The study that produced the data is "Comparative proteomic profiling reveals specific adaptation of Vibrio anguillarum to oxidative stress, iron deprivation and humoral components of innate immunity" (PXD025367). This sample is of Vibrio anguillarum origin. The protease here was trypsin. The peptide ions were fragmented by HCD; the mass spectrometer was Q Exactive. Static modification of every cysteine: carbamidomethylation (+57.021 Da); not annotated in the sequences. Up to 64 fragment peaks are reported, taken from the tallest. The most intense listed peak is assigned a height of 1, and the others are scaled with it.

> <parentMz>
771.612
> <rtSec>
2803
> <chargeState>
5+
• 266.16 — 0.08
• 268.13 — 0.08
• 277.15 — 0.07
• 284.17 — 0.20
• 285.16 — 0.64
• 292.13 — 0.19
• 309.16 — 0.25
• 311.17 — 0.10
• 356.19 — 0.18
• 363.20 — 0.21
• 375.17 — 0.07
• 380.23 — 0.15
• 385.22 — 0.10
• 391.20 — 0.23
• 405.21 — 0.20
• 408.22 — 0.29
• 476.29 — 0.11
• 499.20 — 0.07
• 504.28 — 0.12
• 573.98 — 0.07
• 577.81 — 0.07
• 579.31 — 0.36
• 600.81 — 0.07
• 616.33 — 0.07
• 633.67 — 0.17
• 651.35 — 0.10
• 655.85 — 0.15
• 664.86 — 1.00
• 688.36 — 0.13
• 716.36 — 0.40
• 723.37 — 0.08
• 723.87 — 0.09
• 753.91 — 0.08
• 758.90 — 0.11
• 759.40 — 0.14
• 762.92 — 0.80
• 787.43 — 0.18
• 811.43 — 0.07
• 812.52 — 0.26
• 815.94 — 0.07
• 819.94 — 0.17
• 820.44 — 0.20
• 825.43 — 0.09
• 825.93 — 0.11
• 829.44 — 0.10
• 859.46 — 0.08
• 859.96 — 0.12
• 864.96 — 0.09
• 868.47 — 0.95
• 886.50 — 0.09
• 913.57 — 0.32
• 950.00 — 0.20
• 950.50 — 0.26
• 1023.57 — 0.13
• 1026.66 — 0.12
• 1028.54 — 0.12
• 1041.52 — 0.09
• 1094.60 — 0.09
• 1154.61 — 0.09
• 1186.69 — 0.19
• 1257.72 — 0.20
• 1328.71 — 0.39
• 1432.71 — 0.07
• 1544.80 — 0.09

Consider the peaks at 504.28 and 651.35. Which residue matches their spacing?
That is a gap of 147.07, so it matches phenylalanine (F) (residue mass 147.07).

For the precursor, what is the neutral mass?
The calculation (m/z − 1.00728) × 5 returns 3853.024 Da.

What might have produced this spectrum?
1. VGAYLFVDMAHVAGLIAAGVYPNPVPHAHVVTTTTHK: near certain, 99%

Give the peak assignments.
284.17 is y2; 385.22 is y3; 688.36 is y6; 787.43 is y7; 886.50 is y8; 1023.57 is y9; 1094.60 is y10; 616.33 is y11^2; 1328.71 is y12; 664.86 is y12^2; 762.92 is y14^2; 819.94 is y15^2; 868.47 is y16^2; 579.31 is y16^3; 950.00 is y17^2; 633.67 is y17^3; 391.20 is b4; 504.28 is b5; 651.35 is b6; 716.36 is b14^2; 1544.80 is b15; 829.44 is b16^2; 864.96 is b17^2; 266.16 is y2-18; 285.16 is y5-18^2; 655.85 is y12-18^2; 753.91 is y14-18^2; 811.43 is y15-17^2; 859.46 is y16-18^2; 859.96 is y16-17^2; 820.44 is b16-18^2; 363.20 is a4; 476.29 is a5; 277.15 is internal YL; 292.13 is internal GAY; 309.16 is internal PNP; 311.17 is internal NPV; 375.17 is internal YPN; 405.21 is internal GAYL; 408.22 is internal PNPV; 950.50 is y17^2+i

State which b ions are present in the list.
b4, b5, b6, b14, b15, b16 and b17.

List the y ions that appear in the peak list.
y2, y3, y6, y7, y8, y9, y10, y11, y12, y14, y15, y16 and y17.